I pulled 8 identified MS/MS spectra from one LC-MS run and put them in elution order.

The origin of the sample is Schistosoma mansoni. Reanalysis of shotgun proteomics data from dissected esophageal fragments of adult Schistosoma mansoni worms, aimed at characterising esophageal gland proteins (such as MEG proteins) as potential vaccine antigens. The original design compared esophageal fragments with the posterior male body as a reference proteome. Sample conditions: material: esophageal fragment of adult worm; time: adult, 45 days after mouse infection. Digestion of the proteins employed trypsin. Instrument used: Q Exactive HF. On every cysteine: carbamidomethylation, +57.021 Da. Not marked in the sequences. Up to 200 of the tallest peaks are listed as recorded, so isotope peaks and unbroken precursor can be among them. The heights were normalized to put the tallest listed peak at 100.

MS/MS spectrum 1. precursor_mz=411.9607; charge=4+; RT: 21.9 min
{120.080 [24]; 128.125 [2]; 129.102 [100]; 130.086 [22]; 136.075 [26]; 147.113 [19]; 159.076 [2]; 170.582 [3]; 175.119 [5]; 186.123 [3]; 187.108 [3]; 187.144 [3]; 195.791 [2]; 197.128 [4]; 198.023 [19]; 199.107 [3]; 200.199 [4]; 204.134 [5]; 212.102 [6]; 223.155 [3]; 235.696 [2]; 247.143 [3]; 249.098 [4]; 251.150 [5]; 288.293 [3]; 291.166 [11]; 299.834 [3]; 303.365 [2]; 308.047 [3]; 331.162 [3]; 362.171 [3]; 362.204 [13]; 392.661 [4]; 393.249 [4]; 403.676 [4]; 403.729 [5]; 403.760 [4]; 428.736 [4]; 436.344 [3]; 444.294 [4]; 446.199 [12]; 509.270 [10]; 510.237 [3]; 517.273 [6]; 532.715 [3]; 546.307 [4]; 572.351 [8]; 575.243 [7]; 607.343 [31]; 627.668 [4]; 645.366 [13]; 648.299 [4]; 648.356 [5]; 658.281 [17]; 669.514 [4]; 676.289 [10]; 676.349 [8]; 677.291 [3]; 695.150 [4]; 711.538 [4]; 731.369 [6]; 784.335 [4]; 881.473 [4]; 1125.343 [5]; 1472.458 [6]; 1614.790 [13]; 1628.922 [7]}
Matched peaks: 175.119 [y1] | 517.273 [y4] | 645.366 [y5] | 428.736 [y7 2+] | 446.199 [b4] | 575.243 [b5] | 676.289 [b6] | 658.281 [b6-H2O] | 648.299 [a6] | 677.291 [b6 isotope]
Sequence: SRSDETIPNKNEVR (90%)
Precursor error: -5.5 ppm

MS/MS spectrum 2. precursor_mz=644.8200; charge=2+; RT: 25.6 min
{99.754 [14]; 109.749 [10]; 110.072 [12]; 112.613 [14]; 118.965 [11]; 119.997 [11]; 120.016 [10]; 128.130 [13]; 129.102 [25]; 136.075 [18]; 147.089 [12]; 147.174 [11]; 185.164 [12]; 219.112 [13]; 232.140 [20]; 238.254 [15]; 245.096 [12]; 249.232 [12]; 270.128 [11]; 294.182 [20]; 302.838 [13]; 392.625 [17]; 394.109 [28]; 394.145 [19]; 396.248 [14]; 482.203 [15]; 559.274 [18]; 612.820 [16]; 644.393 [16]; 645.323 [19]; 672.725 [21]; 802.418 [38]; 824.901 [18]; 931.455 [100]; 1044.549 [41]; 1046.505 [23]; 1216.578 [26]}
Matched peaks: 232.140 [y2] | 802.418 [y7] | 931.455 [y8] | 1044.549 [y9] | 245.096 [b2] | 294.182 [b3-CH4SO] | 612.820 [precursor-CH4SO 2+]
Sequence: M[Oxidation]PLENQQTVGR (90%)
Precursor error: +1.0 ppm

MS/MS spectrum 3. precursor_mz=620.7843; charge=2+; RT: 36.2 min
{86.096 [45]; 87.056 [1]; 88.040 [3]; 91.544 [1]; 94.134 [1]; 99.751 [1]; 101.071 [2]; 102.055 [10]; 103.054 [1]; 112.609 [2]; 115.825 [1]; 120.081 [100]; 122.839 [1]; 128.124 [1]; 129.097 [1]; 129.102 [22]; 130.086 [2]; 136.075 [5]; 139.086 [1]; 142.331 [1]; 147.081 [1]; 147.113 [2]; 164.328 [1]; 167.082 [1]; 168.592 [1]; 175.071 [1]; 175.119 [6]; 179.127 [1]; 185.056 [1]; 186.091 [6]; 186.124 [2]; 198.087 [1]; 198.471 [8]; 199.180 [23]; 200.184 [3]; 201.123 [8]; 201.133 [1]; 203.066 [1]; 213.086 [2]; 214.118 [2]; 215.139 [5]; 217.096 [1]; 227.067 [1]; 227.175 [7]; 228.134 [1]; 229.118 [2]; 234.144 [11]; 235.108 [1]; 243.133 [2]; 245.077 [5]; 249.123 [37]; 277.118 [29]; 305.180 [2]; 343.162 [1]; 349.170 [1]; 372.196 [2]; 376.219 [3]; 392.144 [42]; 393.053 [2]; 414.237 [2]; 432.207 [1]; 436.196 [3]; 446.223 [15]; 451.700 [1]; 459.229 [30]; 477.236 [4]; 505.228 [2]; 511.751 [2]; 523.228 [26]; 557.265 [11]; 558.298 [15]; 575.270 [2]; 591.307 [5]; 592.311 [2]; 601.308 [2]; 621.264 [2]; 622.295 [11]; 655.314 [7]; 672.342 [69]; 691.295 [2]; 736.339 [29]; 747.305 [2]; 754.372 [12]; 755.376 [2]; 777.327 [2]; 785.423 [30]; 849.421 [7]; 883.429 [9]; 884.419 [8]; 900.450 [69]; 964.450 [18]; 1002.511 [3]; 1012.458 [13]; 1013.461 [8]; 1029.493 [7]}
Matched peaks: 175.119 [y1] | 436.196 [y3] | 523.228 [y4] | 736.339 [y6] | 849.421 [y7] | 964.450 [y8] | 277.118 [b2] | 392.144 [b3] | 505.228 [b4] | 372.196 [y3-CH4SO] | 459.229 [y4-CH4SO] | 558.298 [y5-CH4SO] | 672.342 [y6-CH4SO] | 785.423 [y7-CH4SO] | 900.450 [y8-CH4SO] | 1029.493 [y9-CH4SO] | 249.123 [a2] | 477.236 [a4] | 186.124 [int. NV-CO] | 201.123 [int. DI-CO] | 214.118 [int. NV] | 227.067 [int. ED-H2O] | 228.134 [int. IN] | 229.118 [int. DI] | 245.077 [int. ED] | 343.162 [int. DIN] | 414.237 [int. INVS] | 86.096 [immonium L/I] | 87.056 [immonium N] | 88.040 [immonium D] | 102.055 [immonium E] | 120.081 [immonium F]
Sequence: FEDINVSNM[Oxidation]R (99%)
Precursor error: -1.1 ppm
Probable co-eluting peptide: LLEEYSQAASK/2 at m/z 619.82, with 147.113 [y1] | 227.175 [b2] | 234.144 [y2] | 305.180 [y3] | 376.219 [y4] | 591.307 [y6] | 754.372 [y7] | 1012.458 [y9]

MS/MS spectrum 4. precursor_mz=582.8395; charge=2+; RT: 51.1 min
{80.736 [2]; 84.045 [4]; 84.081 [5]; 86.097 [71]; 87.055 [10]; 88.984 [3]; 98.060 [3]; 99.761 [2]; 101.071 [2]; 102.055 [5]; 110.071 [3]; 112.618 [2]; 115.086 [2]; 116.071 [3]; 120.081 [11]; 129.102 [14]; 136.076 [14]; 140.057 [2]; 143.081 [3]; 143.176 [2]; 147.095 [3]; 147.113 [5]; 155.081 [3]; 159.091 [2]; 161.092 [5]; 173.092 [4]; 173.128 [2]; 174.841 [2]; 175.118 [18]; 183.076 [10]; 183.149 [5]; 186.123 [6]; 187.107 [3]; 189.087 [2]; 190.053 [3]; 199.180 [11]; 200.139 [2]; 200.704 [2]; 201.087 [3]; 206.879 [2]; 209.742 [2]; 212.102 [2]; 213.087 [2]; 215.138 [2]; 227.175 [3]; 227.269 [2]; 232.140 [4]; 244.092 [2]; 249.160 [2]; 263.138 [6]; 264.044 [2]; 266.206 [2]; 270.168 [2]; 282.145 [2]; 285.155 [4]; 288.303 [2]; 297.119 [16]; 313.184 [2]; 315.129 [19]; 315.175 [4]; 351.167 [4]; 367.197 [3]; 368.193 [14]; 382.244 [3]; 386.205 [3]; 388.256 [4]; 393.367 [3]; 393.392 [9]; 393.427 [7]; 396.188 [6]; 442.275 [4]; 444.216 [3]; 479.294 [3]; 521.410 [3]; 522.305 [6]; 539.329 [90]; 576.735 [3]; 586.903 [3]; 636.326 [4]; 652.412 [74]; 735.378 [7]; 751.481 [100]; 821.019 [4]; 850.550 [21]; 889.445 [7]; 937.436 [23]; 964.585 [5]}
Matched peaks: 175.118 [y1] | 232.140 [y2] | 442.275 [y4] | 539.329 [y5] | 270.168 [y5 2+] | 652.412 [y6] | 751.481 [y7] | 850.550 [y8] | 964.585 [y9] | 201.087 [b2] | 315.129 [b3] | 522.305 [y5-NH3] | 183.076 [b2-H2O] | 297.119 [b3-H2O] | 396.188 [b4-H2O] | 102.055 [a1] | 173.092 [a2] | 285.155 [int. ANV] | 313.184 [int. NVV] | 84.045 [immonium E-H2O] | 86.097 [immonium L/I] | 87.055 [immonium N]
Sequence: EANVVLPPLGR (99%)
Precursor error: -1.6 ppm

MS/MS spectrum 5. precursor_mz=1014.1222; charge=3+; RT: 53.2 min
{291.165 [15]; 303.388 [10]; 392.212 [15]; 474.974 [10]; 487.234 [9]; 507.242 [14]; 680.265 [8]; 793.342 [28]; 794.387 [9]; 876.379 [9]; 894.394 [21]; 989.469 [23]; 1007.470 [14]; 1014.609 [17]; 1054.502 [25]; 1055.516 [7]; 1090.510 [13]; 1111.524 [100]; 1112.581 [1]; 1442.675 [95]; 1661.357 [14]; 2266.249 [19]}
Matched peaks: 291.165 [y3] | 392.212 [y4] | 507.242 [y5] | 794.387 [y8] | 1054.502 [y10] | 1111.524 [y11] | 1442.675 [y14] | 680.265 [b6] | 793.342 [b7] | 894.394 [b8] | 1007.470 [b9] | 876.379 [b8-H2O] | 989.469 [b9-H2O] | 1090.510 [b10-H2O]
Sequence: SPNHEDITLTQSCDPSFGPYSTVDTSGK (90%)
Precursor error: +1.4 ppm

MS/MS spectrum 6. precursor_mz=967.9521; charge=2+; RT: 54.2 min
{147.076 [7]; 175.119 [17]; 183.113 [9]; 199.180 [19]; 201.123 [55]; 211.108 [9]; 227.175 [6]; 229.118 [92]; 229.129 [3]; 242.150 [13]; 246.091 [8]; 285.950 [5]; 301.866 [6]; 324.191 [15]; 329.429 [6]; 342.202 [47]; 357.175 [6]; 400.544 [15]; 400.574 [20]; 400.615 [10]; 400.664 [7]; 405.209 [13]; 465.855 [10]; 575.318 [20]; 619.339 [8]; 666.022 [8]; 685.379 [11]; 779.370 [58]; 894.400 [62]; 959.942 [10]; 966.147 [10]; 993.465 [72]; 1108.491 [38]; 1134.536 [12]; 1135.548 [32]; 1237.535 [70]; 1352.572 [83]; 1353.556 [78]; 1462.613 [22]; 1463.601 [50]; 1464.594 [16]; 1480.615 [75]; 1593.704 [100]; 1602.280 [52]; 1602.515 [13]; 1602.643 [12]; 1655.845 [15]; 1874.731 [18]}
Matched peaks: 175.119 [y1] | 405.209 [y3] | 619.339 [y5] | 779.370 [y6] | 894.400 [y7] | 993.465 [y8] | 1108.491 [y9] | 1237.535 [y10] | 1352.572 [y11] | 1480.615 [y12] | 1593.704 [y13] | 229.118 [b2] | 342.202 [b3] | 1462.613 [y12-H2O] | 1463.601 [y12-NH3] | 211.108 [b2-H2O] | 324.191 [b3-H2O] | 201.123 [a2] | 199.180 [int. IL-CO] | 227.175 [int. IL] | 242.150 [int. LQ] | 357.175 [int. LQD] | 1464.594 [y12-NH3 isotope]
Sequence: EVILQDEDVDCTLTER (99%)
Precursor error: -2.2 ppm

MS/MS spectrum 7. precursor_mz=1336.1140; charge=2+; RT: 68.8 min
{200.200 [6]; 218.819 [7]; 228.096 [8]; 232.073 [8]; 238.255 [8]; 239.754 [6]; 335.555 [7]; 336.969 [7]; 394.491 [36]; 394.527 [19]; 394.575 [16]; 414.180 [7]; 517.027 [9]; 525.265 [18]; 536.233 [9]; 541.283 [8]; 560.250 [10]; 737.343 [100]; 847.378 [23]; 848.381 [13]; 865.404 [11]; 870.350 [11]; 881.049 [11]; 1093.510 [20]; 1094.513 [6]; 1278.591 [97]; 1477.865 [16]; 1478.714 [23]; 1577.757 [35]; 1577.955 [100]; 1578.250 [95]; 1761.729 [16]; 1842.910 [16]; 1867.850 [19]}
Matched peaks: 525.265 [y5] | 737.343 [y7] | 865.404 [y8] | 1093.510 [y10] | 1278.591 [y12] | 1478.714 [y14] | 232.073 [b2] | 414.180 [b4-H2O] | 1094.513 [y10 isotope]
Sequence: ACSIAQTAFNESIGQLDQPDSGSFK (90%)
Precursor error: -3.6 ppm

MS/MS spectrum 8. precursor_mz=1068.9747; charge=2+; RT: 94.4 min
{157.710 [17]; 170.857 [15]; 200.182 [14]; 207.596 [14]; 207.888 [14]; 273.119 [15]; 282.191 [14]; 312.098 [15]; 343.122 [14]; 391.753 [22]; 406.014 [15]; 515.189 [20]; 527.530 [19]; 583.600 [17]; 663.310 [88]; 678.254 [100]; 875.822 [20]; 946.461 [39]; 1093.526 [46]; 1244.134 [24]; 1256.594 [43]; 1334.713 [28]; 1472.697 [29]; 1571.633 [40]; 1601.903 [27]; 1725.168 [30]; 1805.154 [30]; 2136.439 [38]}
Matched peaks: 663.310 [y5] | 946.461 [y8] | 1093.526 [y9] | 1256.594 [y10] | 273.119 [y2-NH3] | 515.189 [b5-NH3] | 678.254 [b6-NH3]
Sequence: CVTGNYWYFPSVPEFDR (90%)
Precursor error: -2.9 ppm